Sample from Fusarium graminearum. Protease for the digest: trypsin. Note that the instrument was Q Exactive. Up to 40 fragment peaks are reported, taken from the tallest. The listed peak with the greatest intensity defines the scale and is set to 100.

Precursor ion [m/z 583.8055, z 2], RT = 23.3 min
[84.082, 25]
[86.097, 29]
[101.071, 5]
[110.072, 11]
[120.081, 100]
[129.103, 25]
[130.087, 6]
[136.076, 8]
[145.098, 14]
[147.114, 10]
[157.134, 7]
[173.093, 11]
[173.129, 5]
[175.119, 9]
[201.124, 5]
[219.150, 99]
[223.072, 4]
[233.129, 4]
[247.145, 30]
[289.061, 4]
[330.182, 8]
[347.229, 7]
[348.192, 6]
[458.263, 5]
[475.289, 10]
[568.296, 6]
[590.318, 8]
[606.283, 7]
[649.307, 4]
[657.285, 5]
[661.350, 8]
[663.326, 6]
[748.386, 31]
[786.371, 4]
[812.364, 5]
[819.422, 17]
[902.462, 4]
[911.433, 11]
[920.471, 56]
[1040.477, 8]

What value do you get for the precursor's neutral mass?
With 1.00728 as the proton mass, (m/z − 1.00728) × 2 = 1165.596 Da.

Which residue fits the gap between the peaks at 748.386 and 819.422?
The peaks are 71.036 apart, matching alanine (A) with residue mass 71.037.

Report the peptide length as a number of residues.
11 residues in total.

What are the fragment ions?
y1 at 147.11 | y3 at 347.23 | y4 at 475.29 | y5 at 590.32 | y6 at 661.35 | y7 at 748.39 | y8 at 819.42 | y9 at 920.47 | b2 at 247.15 | b3 at 348.19 | y1-H2O at 129.10 | y1-NH3 at 130.09 | y4-NH3 at 458.26 | y9-H2O at 902.46 | b3-H2O at 330.18 | a2 at 219.15 | int(TA-CO) at 145.10 | int(TA) at 173.09 | int(VT-CO) at 173.13 | int(VT) at 201.12 | imm. K-NH3 at 84.08 | imm. Q at 101.07 | imm. F at 120.08

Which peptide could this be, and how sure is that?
{"FVTASADQTVK": "99%"}

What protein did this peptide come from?
Uncharacterized protein (FUG_LOCUS179062, A0A2H3GXX8, Gibberella zeae), residues 250 to 260.

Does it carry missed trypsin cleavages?
No missed sites.

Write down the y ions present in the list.
y1, y3, y4, y5, y6, y7, y8 and y9.